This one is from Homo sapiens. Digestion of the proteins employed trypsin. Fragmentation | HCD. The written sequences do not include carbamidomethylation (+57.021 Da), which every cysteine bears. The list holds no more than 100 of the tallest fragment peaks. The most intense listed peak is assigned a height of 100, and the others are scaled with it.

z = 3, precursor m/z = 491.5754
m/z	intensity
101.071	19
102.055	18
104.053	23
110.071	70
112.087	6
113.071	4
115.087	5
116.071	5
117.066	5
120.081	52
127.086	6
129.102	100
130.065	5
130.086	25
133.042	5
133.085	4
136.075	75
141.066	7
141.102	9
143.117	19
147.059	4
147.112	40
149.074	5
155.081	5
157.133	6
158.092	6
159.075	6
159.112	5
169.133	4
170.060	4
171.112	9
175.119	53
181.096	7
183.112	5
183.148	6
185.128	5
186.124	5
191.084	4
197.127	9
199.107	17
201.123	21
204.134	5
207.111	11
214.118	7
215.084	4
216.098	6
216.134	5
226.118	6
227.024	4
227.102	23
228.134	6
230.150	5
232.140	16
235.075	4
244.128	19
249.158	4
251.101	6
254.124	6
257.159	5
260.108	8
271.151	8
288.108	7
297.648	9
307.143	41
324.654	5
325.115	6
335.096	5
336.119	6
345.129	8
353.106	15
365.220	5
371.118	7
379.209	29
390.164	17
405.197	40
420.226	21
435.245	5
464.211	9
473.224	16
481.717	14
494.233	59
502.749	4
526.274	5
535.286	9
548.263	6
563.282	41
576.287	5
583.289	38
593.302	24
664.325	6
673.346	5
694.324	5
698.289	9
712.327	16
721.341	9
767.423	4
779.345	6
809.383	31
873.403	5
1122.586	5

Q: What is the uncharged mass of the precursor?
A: The value is 1471.704 Da, the product of (m/z − 1.00728) and 3.

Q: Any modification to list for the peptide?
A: No, there is none to report.

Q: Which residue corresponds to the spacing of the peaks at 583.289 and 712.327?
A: The gap amounts to 129.038; the matching residue is glutamate (E) at residue mass 129.043.

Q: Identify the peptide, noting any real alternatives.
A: {"KDYGVTPEYICK": "confident"}

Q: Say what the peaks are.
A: 102.06 is Imm-E | 129.10 is y1-H2O+ | 130.09 is y1-NH3+ | 133.04 is Imm-C(cam) | 136.08 is Imm-Y | 147.11 is y1+ | 216.13 is a2+ | 226.12 is b2-H2O+ | 227.10 is b2-NH3+ | 244.13 is b2+ | 307.14 is y2+ | 336.12 is int(DYG) | 390.16 is b3-NH3+ | 405.20 is y6++ | 420.23 is y3+ | 464.21 is b4+ | 535.29 is a5+ | 563.28 is b5+ | 583.29 is y4+ | 664.33 is b6+ | 694.32 is y5-H2O+ | 712.33 is y5+ | 809.38 is y6+ | 873.40 is b8-NH3+

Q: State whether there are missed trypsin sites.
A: It contains 1, located after K1.

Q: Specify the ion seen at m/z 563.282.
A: m/z 563.282 is labelled b5+, which refers to the first 5 residues (KDYGV), charge 1+.

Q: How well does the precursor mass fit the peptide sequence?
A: Error +1.8 ppm vs. calculated m/z 491.5745.

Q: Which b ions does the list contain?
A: b2, b4, b5 and b6.